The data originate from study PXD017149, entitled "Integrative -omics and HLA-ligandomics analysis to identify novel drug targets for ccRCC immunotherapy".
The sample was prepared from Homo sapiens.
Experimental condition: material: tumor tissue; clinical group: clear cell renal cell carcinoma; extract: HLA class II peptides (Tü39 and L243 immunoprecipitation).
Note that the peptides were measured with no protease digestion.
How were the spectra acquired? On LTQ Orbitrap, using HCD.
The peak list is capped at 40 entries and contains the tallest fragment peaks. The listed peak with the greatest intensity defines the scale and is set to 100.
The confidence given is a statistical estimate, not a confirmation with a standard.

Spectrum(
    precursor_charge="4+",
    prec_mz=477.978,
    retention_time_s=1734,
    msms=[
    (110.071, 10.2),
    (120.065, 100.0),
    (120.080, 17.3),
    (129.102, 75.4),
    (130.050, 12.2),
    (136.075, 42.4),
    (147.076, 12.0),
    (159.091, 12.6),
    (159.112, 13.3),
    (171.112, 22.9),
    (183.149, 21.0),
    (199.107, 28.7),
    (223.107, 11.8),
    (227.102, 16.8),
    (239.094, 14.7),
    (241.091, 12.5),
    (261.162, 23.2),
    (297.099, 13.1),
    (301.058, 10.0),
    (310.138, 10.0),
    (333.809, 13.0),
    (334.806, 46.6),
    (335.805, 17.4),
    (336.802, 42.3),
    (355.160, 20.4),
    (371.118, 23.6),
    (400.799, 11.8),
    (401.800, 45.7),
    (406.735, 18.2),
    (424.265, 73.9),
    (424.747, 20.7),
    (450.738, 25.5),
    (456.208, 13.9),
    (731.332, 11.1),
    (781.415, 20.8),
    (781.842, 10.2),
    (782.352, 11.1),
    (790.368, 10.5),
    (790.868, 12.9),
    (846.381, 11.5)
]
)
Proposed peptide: TPEQWKSHKSYSCQVT [90%]
PTMs: none | Formula: C83H125N23O27S | Calculated mass: 1907.8836 Da | Intensity explained: 29% | Bond coverage: 4 of 15 | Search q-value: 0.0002 | Source protein: Immunoglobulin lambda constant 3 (IGLC3, P0DOY3) | Location: 75-90 | Organism: Homo sapiens | Observed mass: 1907.883 Da
Marked peaks: y1+ (120.065), b2+ (199.107), b4+ (456.208), b13++ (781.842), b3-H2O+ (310.138), a2+ (171.112), int PEQ (355.160), immonium H (110.071), immonium Y (136.075), immonium W (159.091)